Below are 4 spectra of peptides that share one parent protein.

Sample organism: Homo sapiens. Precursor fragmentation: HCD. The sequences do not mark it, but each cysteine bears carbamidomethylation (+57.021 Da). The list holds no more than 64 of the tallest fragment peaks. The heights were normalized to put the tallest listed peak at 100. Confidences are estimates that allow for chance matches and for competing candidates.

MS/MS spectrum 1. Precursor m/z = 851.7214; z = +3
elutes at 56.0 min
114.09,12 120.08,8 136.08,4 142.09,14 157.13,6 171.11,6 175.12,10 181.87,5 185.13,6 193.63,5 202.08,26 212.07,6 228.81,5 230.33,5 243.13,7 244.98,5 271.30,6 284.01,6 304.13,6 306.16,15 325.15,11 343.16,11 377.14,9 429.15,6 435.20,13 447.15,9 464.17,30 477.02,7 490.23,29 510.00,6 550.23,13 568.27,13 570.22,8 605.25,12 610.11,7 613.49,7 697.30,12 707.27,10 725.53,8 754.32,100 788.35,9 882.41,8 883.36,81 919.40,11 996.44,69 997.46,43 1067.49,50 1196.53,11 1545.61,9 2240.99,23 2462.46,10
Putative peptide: [Acetyl]-VSNFDLNSPLNNEALEGFDEMR - confident, 99%
Peak identities: 114.09 (a1) | 120.08 (imm. F) | 142.09 (b1) | 157.13 (internal-AL-CO) | 175.12 (y1) | 185.13 (internal-AL) | 202.08 (internal-SN) | 243.13 (internal-LE) | 306.16 (y2) | 325.15 (b3-H2O) | 343.16 (b3) | 377.14 (internal-NFD) | 435.20 (y3) | 464.17 (internal-SNFD) | 490.23 (b4) | 550.23 (y4) | 568.27 (internal-PLNNE) | 605.25 (b5) | 697.30 (y5) | 754.32 (y6) | 883.36 (y7) | 919.40 (b8) | 996.44 (y8) | 1067.49 (y9) | 1196.53 (y10)

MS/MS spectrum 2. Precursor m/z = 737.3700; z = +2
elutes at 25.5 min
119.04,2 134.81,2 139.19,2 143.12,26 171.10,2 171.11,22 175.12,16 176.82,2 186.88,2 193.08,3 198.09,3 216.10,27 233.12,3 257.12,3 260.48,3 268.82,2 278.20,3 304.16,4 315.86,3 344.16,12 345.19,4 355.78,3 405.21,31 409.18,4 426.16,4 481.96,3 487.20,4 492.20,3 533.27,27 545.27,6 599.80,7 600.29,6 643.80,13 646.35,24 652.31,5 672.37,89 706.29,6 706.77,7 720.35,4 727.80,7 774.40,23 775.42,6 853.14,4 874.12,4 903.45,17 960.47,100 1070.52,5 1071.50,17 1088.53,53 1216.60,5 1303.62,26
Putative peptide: AVSQQGEQLQTER - confident, 99%
Peak identities: 143.12 (a2) | 171.11 (b2) | 175.12 (y1) | 198.09 (internal-SQ-H2O) | 216.10 (internal-SQ) | 257.12 (internal-QQ) | 304.16 (y2) | 344.16 (internal-SQQ) | 405.21 (y3) | 533.27 (y4) | 599.80 (y10-H2O++) | 600.29 (y10-NH3++) | 643.80 (y11-NH3++) | 646.35 (y5) | 652.31 (y11++) | 774.40 (y6) | 903.45 (y7) | 960.47 (y8) | 1070.52 (y9-H2O) | 1071.50 (y9-NH3) | 1088.53 (y9) | 1216.60 (y10) | 1303.62 (y11)

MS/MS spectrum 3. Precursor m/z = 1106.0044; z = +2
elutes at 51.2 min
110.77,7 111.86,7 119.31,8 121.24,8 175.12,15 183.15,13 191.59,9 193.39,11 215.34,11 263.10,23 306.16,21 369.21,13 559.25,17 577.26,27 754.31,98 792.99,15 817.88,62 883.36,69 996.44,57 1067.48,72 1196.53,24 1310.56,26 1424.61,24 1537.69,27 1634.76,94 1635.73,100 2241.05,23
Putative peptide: FDLNSPLNNEALEGFDEMR - confident, 99%
Peak identities: 175.12 (y1) | 263.10 (b2) | 306.16 (y2) | 559.25 (b5-H2O) | 577.26 (b5) | 754.31 (y6) | 817.88 (y14++) | 883.36 (y7) | 996.44 (y8) | 1067.48 (y9) | 1196.53 (y10) | 1310.56 (y11) | 1424.61 (y12) | 1537.69 (y13) | 1634.76 (y14)

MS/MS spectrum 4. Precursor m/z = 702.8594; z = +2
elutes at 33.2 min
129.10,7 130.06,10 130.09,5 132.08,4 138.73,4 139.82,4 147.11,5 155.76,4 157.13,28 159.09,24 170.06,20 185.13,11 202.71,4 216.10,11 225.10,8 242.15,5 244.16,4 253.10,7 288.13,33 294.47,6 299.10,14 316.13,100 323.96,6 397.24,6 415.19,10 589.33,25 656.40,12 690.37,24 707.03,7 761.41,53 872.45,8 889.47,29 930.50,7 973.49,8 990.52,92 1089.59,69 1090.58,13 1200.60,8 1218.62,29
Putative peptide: WEVTQATQNTVK - confident, 99%
Peak identities: 129.10 (y1-H2O) | 130.09 (y1-NH3) | 147.11 (y1) | 159.09 (imm. W) | 288.13 (a2) | 316.13 (b2) | 415.19 (b3) | 589.33 (y5) | 690.37 (y6) | 761.41 (y7) | 872.45 (y8-NH3) | 889.47 (y8) | 973.49 (y9-NH3) | 990.52 (y9) | 1089.59 (y10) | 1218.62 (y11)

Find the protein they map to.
FYVE and coiled-coil domain-containing protein 1 (FYCO1, Q9BQS8).

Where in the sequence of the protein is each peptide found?
VSNFDLNSPLNNEALEGFDEMR (215-236), FDLNSPLNNEALEGFDEMR (218-236), AVSQQGEQLQTER (266-278), WEVTQATQNTVK (302-313).

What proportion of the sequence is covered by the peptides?
They cover 3% of the protein, 47 of its 1478 residues.